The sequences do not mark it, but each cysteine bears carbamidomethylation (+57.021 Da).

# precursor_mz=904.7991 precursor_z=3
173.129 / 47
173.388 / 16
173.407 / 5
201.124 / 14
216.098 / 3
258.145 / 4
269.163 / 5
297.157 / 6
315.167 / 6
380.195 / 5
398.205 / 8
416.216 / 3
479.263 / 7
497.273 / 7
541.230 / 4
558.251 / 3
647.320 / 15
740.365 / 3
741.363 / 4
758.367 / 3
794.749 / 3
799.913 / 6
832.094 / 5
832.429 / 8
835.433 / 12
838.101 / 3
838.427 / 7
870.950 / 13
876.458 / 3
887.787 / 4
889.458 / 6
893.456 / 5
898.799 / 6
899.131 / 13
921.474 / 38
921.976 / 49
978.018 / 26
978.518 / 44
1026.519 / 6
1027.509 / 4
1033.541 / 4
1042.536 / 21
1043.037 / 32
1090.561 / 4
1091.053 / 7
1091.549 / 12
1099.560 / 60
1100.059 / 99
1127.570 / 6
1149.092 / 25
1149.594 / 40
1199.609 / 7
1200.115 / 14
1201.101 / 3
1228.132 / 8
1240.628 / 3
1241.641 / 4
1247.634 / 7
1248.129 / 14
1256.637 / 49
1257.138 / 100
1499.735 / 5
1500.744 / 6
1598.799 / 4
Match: SIGGTVNEITAAVCVLTHNKPGSVCK, 99%
Backbone bonds with an ion: 16 of 25
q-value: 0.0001
Protein: DUF929 domain-containing protein (FEAC_12650, A0A0D8FV04)
Organism: Ferrimicrobium acidiphilum
Observed mass: 2711.375 Da
Stretches of unproven order: S1-I2, C14-L16, N19-K20, P21-K26
Labelled peaks: {"y24++ isotope": 1257.138, "y20++ isotope": 1100.059, "y20++": 1099.560, "y24++": 1256.637, "y17++ isotope": 921.976, "a2": 173.129, "y18++ isotope": 978.518, "y21++ isotope": 1149.594, "y17++": 921.474, "y19++ isotope": 1043.037, "y18++": 978.018, "y21++": 1149.092, "y19++": 1042.536, "y6": 647.320, "y24-NH3++": 1248.129, "y22++ isotope": 1200.115, "b2": 201.124, "y16++": 870.950, "precursor-NH3+++": 899.131, "y20-NH3++ isotope": 1091.549, "y15++": 835.433, "b5-H2O": 398.205, "y23++": 1228.132, "y22++": 1199.609, "y24-H2O++": 1247.634, "y20-NH3++": 1091.053, "b6-H2O": 497.273, "b4": 315.167, "y8": 889.458, "y14++": 799.913, "y10": 1127.570, "y9": 1026.519, "y13 isotope": 1500.744, "precursor-H2O+++": 898.799, "b4-H2O": 297.157, "y13": 1499.735, "b3": 258.145, "b20++": 1033.541, "y14": 1598.799, "y13-H2O++": 741.363, "y20-H2O++": 1090.561, "b8": 758.367, "b8-H2O": 740.365, "b5": 416.216, "internal-GGT": 216.098}

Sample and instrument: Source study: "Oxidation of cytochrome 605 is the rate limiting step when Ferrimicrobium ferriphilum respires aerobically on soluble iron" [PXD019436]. Material from Ferrimicrobium acidiphilum DSM 19497 was analysed. Sample details: run type: fraction series; strain: DSM 19497; material: cells; fraction: basic reverse phase fraction 05. Digestion enzyme: trypsin. Acquisition details: instrument Orbitrap Fusion, fragmentation HCD.